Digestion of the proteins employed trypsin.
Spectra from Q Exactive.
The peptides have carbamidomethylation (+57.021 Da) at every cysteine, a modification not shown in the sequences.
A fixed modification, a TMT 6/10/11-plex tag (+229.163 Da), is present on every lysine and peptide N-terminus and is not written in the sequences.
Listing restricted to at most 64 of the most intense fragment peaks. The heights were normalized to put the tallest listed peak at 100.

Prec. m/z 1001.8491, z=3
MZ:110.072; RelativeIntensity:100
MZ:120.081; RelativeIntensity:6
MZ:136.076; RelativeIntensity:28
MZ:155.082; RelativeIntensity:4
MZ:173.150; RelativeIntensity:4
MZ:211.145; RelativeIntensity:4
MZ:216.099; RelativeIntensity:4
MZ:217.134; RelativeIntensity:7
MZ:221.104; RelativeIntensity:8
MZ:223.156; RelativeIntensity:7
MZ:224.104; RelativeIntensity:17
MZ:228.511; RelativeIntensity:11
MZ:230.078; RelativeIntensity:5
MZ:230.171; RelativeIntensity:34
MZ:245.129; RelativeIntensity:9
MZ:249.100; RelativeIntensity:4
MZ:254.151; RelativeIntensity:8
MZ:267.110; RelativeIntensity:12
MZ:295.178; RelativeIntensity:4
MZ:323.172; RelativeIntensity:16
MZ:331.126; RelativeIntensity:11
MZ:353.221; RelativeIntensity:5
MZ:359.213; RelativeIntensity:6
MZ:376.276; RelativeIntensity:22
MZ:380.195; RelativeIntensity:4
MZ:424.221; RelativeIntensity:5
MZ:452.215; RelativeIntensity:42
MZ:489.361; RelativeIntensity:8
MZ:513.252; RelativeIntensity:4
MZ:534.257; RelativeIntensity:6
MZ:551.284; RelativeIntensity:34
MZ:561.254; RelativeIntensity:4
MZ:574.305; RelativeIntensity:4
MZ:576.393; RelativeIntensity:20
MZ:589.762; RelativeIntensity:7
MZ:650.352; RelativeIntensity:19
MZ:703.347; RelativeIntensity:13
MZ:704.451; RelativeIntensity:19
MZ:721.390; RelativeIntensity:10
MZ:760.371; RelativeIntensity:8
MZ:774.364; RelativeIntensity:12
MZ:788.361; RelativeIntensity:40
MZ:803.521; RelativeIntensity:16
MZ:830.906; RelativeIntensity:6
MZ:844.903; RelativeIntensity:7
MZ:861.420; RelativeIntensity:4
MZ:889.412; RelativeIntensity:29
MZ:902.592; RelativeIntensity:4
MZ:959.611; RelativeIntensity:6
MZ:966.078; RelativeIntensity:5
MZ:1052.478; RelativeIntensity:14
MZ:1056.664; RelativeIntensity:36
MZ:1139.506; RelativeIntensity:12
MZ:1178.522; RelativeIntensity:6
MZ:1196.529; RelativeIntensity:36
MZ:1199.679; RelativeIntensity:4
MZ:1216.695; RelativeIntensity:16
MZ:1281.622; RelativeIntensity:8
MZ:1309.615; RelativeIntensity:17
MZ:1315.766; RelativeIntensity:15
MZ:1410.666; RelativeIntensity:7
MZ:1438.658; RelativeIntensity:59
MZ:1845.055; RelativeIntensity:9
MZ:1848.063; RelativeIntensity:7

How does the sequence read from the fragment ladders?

In neutral form, the 3+ precursor at m/z 1001.8491 has a mass of 3002.525 Da.

y ladder, read from the C-terminal end, beginning with water plus a proton (19.018):
y1 376.276: +357.258 = K(+229.16)
y2 489.361: +113.085 = L/I
y3 576.393: +87.032 = S
y4 704.451: +128.058 = Q
y5 803.521: +99.070 = V
y6 902.592: +99.071 = V
y7 959.611: +57.019 = G
y8 1056.664: +97.053 = P
y9 1216.695: +160.031 = C(+57.02)
y10 1315.766: +99.071 = V
Going from the last y ion to the whole peptide (MH+): 1687.77 = a stretch of undetermined residues

From a start of one proton (1.007), the b ions read from the N-terminal end:
b1 359.213: +358.206 = E with the terminal +229.16
b3 574.305: +215.092 = a mass that would fit N + T, or Q + S
b4 703.347: +129.042 = E
b5 760.371: +57.024 = G
b6 889.412: +129.041 = E
b7 1052.478: +163.066 = Y
b8 1139.506: +87.028 = S
b9 1196.529: +57.023 = G
b10 1309.615: +113.086 = L/I
b11 1438.658: +129.043 = E

Across the two ladders, b 1438.658 to the complement of y 1315.766: 250.12 = a stretch of undetermined residues

From these steps alone: E(215.092 Da)EGEYSGLE(250.12 Da)VCPGVVQSLK. Any L could be I.

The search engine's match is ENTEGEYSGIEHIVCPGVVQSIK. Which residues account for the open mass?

NT accounts for the 215.092 gap (calc. 215.091).
HI accounts for the 250.12 gap (calc. 250.143).
The peptide's calculated mass is 3002.542 Da.

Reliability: 99%
Fragment ions: 110.072 immonium H, 136.076 immonium Y, 155.082 int(PG), 216.099 int(NT), 230.171 intact tag, 249.100 int(EH-H2O), 254.151 int(PGV), 267.110 int(EH), 353.221 int(PGVV), 359.213 b1, 376.276 y1, 380.195 int(IEH), 489.361 y2, 574.305 b3, 576.393 y3, 703.347 b4, 704.451 y4, 760.371 b5, 788.361 b12^2+, 803.521 y5, 844.903 b13^2+, 861.420 a6, 889.412 b6, 902.592 y6, 959.611 y7, 1052.478 b7, 1056.664 y8, 1139.506 b8, 1178.522 b9-H2O, 1196.529 b9, 1199.679 y9-NH3, 1216.695 y9, 1281.622 a10, 1309.615 b10, 1315.766 y10, 1410.666 a11, 1438.658 b11